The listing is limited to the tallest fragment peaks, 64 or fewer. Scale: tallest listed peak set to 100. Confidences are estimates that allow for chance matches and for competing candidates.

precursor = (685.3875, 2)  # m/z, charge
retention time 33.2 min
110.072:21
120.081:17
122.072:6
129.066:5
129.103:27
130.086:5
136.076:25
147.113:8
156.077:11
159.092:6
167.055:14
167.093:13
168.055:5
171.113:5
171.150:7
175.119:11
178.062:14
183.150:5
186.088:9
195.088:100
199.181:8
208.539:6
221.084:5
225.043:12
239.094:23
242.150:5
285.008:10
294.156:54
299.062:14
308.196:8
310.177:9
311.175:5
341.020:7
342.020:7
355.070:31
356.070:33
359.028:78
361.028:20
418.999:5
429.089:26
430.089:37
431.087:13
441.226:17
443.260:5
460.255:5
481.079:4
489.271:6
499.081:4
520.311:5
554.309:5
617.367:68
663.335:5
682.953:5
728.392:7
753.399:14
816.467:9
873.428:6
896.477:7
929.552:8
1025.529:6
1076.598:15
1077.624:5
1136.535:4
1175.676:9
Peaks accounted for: imm. H at 110.072, imm. F at 120.081, y1-H2O at 129.103, y1-NH3 at 130.086, imm. Y at 136.076, y1 at 147.113, a2 at 167.093, b2 at 195.088, b3 at 294.156, int(PPL) at 308.196, y2 at 310.177, b4 at 441.226, int(FIAQ) at 460.255, y4 at 520.311, b5 at 554.309, y5 at 617.367, y6-NH3 at 728.392, b7 at 753.399, y7 at 816.467, y8 at 929.552, y9 at 1076.598, y10 at 1175.676
Proposed sequence: GHVFIAQPPLYK (prob. 0.99)
Formula: C67H100N16O15 | Theoretical neutral mass: 1368.7554 Da | Error: +3.7 ppm | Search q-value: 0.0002 | Order not shown by the fragments: G1-H2, A6-Q7, P9-L10

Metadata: The sample was digested using trypsin. The fragmentation method was HCD, and the measurements were made on Q Exactive.